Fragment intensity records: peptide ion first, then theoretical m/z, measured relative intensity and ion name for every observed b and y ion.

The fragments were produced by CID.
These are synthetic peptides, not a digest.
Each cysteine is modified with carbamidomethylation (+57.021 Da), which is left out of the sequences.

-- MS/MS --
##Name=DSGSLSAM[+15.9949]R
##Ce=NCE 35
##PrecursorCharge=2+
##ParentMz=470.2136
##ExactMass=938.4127
175.12 | 19 y1; 203.07 | 12 b2; 240.62 | 5 y4^2+; 260.09 | 5 b3; 322.15 | 9 y2; 347.12 | 28 b4;
369.18 | 28 y7^2+; 393.19 | 30 y3; 412.70 | 14 y8^2+; 460.20 | 26 b5; 480.22 | 100 y4; 547.24 | 12 b6;
593.31 | 53 y5; 618.27 | 5 b7; 680.34 | 19 y6; 737.36 | 33 y7; 765.31 | 14 b8

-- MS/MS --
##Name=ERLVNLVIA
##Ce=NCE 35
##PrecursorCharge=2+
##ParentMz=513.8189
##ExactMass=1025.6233
203.14 | 14 y2; 302.21 | 2 y3; 363.22 | 2 b6^2+; 399.24 | 3 b3; 412.75 | 20 b7^2+; 469.30 | 100 b8^2+;
498.30 | 2 b4; 725.43 | 5 b6; 824.50 | 51 b7

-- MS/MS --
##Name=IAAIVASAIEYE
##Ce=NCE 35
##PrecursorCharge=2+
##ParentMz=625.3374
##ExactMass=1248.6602
185.13 | 5 b2; 256.17 | 10 b3; 311.12 | 34 y2; 369.25 | 24 b4; 440.17 | 32 y3; 468.32 | 29 b5;
539.36 | 100 b6; 553.25 | 76 y4; 697.42 | 37 b8; 711.32 | 55 y6; 782.36 | 47 y7; 810.51 | 58 b9;
881.43 | 21 y8; 939.55 | 61 b10; 994.51 | 5 y9; 1065.55 | 6 y10; 1102.61 | 47 b11; 1136.58 | 31 y11